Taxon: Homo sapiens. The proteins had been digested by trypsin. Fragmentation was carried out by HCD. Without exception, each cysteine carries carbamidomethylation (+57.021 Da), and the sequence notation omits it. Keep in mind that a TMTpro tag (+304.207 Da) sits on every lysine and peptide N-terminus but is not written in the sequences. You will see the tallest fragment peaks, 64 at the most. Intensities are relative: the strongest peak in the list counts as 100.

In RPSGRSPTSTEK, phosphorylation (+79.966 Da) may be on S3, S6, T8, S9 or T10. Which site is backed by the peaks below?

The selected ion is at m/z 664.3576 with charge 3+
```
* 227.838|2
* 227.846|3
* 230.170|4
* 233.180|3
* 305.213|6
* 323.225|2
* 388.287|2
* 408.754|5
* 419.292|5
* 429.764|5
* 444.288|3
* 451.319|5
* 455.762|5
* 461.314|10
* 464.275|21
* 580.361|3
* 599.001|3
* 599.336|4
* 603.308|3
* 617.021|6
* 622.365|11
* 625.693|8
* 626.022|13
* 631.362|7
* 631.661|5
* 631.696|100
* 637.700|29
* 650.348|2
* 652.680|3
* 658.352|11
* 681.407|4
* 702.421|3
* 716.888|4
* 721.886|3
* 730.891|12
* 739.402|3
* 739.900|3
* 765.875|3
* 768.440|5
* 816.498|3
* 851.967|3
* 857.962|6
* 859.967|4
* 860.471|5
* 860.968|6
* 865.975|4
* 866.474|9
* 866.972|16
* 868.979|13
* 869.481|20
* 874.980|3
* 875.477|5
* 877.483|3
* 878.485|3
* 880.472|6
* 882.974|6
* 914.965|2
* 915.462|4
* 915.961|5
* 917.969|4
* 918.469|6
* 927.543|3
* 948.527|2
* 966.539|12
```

The modified residue is S6: RPSGRS[+79.9663]PTSTEK. Compatible with y5 at 869.481 and y6 at 966.539: S6. Not compatible: T8. Fits S6, not S3: b5^2 at 429.764 and b4 at 702.421. Compatible with y4 at 768.440, y5 at 869.481 and y6 at 966.539: S6. Not compatible: S9.

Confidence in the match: 99%
Ions assigned: {"tag ion": 305.213, "b5^2": 429.764, "y1": 451.319, "b1": 461.314, "b6-98^2": 464.275, "y2": 580.361, "b8-18^2": 603.308, "precursor-98^3": 631.696, "precursor-18^3": 658.352, "y3": 681.407, "b4": 702.421, "y11-98^2": 716.888, "b11-98^2": 721.886, "y11^2": 765.875, "y4": 768.440, "y5": 869.481, "b6-98": 927.543, "y6-18": 948.527, "y6": 966.539}